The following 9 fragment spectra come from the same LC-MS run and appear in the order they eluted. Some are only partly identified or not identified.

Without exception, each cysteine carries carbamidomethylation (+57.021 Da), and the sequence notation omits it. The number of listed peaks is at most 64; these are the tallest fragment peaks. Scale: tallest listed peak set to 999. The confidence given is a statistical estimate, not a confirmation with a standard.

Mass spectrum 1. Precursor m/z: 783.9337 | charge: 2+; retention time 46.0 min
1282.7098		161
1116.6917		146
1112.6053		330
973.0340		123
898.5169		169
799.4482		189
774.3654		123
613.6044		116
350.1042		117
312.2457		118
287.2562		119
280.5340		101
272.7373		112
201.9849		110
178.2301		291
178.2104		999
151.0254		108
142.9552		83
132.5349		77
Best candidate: VGQAVDVVGQAGK(+114.04)PK (uncertain, 55%); or VGQAVDVVGQAGKPK(+114.04) (outside chance, 35%)
Peak annotations, taking the likeliest candidate: y7+ at 799.4482, y8+ at 898.5169, y10+ at 1112.6053, y12+ at 1282.7098

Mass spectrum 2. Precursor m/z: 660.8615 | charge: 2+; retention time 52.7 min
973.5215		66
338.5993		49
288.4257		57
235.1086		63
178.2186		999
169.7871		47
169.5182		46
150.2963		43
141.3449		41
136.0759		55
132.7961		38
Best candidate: AYINK(+114.04)VEELK (uncertain, 55%); or AYINKVEELK(+114.04) (outside chance, 5%)
Peak annotations, taking the likeliest candidate: y7+ at 973.5215, b2+ at 235.1086, Imm-Y at 136.0759

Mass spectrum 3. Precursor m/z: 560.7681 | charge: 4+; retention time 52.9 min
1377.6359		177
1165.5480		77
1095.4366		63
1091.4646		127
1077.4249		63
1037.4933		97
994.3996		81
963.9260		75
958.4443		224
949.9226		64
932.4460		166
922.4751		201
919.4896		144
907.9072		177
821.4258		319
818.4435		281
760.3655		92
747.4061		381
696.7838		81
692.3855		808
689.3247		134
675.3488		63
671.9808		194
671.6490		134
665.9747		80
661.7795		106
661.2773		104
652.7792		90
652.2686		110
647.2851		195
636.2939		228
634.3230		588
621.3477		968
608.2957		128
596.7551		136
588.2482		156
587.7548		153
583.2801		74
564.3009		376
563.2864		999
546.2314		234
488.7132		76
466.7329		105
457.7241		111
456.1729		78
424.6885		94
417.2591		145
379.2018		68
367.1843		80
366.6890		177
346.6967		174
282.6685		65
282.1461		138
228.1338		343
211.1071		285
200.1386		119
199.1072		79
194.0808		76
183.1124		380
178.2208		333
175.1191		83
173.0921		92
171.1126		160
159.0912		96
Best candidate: LNPTWNHPDQDTEAGFK(+114.04)R (secure, 99%)
Monoisotopic mass: 2239.0406 Da | Explained intensity: 43% | Bonds covered: 13 of 17 | Residues the ladder does not order: L1-N2, W5-H7, P8-D9
Peak annotations: y1+ at 175.1191, y2+ at 417.2591, y3++ at 282.6685, y4+ at 621.3477, y5+ at 692.3855, y5++ at 346.6967, y6+ at 821.4258, y7+ at 922.4751, y8+ at 1037.4933, y9+ at 1165.5480, y9++ at 583.2801, y11+ at 1377.6359, y11++ at 689.3247, y14++ at 907.9072, y15++ at 958.4443, y16+++ at 671.6490, b2+ at 228.1338, y5-NH3+ at 675.3488, y15-NH3++ at 949.9226, b2-NH3+ at 211.1071, a2+ at 200.1386, internal PDQD at 456.1729, internal PTWNH at 636.2939, Imm-W at 159.0912, y16+++ isotope at 671.9808

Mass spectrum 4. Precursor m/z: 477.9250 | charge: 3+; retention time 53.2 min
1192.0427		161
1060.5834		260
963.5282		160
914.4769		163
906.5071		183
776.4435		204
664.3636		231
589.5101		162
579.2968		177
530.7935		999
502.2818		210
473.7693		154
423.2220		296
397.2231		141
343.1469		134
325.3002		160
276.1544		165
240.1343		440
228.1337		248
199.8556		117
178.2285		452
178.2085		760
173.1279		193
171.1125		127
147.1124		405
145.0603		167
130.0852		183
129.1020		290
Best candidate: GSLNPGK(+114.04)QLFEK (secure, 99%)
Monoisotopic mass: 1430.7518 Da | Explained intensity: 57% | Bonds covered: 8 of 11 | Residues the ladder does not order: G1-S2, L3-N4, Q8-L9
Peak annotations: y1+ at 147.1124, y2+ at 276.1544, y3+ at 423.2220, y5+ at 664.3636, y6+ at 906.5071, y7+ at 963.5282, y8+ at 1060.5834, y8++ at 530.7935, b2+ at 145.0603, y1-H2O+ at 129.1020, y1-NH3+ at 130.0852, y9-NH3++ at 579.2968, b3-H2O+ at 240.1343, internal LN at 228.1337

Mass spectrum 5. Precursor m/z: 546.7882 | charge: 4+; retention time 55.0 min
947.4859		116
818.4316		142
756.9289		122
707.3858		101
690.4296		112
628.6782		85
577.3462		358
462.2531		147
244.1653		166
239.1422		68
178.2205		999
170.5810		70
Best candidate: NEK(+114.04)GEVEQEKLDKIWPK (uncertain, 55%)
Peak annotations: y2+ at 244.1653, y11++ at 707.3858, y12++ at 756.9289

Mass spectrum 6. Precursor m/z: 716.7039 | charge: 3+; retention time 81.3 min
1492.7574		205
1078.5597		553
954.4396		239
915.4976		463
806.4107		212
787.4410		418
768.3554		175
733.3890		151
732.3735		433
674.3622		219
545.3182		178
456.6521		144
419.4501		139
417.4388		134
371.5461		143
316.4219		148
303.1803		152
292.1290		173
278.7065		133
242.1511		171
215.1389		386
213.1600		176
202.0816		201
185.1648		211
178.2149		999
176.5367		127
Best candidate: ELLSNVDEGIYQLEK(+114.04)GAR (probable, 90%)
Monoisotopic mass: 2147.0859 Da | Explained intensity: 39% | Bonds covered: 7 of 17 | Residues the ladder does not order: E1-V6, D7-I10, G16-R18
Peak annotations: y3+ at 303.1803, y4+ at 545.3182, y5+ at 674.3622, y6+ at 787.4410, y7+ at 915.4976, y8+ at 1078.5597, y12+ at 1492.7574, a2+ at 215.1389

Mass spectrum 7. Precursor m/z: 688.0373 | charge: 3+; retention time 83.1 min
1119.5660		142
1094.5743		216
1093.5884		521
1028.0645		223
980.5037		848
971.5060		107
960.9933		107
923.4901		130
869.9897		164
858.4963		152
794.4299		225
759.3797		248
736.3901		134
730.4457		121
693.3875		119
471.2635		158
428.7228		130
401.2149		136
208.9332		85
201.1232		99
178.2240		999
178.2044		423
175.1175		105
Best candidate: TGK(+114.04)PFNPLLGETYELIR (secure, 99%)
Monoisotopic mass: 2061.0895 Da | Explained intensity: 44% | Bonds covered: 9 of 16 | Residues the ladder does not order: T1-K3, P4-N6, Y13-I16
Peak annotations: y1+ at 175.1175, y5+ at 693.3875, y6+ at 794.4299, y7+ at 923.4901, y8+ at 980.5037, y9+ at 1093.5884, b3+ at 401.2149, b6+ at 759.3797, b7++ at 428.7228

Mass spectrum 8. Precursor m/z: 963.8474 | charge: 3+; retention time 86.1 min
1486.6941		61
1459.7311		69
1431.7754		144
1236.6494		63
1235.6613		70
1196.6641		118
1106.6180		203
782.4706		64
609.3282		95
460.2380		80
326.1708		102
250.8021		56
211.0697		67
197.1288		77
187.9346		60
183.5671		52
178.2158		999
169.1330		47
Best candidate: DFPVESVK(+114.04)LTEVPVEPVLTVHPESK (uncertain, 60%)
Peak annotations: y4+ at 460.2380, y10+ at 1106.6180, y11+ at 1235.6613, y13+ at 1431.7754, y11-H2O++ at 609.3282, internal PVE at 326.1708

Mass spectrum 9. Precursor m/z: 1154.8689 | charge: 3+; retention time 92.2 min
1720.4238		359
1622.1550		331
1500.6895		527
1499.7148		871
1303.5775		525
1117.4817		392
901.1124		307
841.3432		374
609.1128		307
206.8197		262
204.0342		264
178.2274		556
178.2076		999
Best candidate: FNQTYQLAHGTAEEK(+114.04)MPVWYIMDEFGSR (uncertain, 60%)
Peak annotations: y7+ at 841.3432, y9+ at 1117.4817, y10+ at 1303.5775, y12+ at 1499.7148

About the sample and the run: Organism: Homo sapiens. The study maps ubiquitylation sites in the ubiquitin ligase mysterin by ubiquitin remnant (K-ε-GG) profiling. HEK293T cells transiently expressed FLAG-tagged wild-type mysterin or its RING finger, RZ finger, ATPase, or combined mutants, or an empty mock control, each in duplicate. Recorded for this sample: strain: HEK293T; material: cells; genotype: mysterin ATPase mutant (K2426A/K2775A) overexpression; extract: K-ε-GG ubiquitin remnant peptide enrichment. The peptides result from digestion with trypsin. How were the spectra acquired? On Orbitrap Fusion Lumos, using HCD.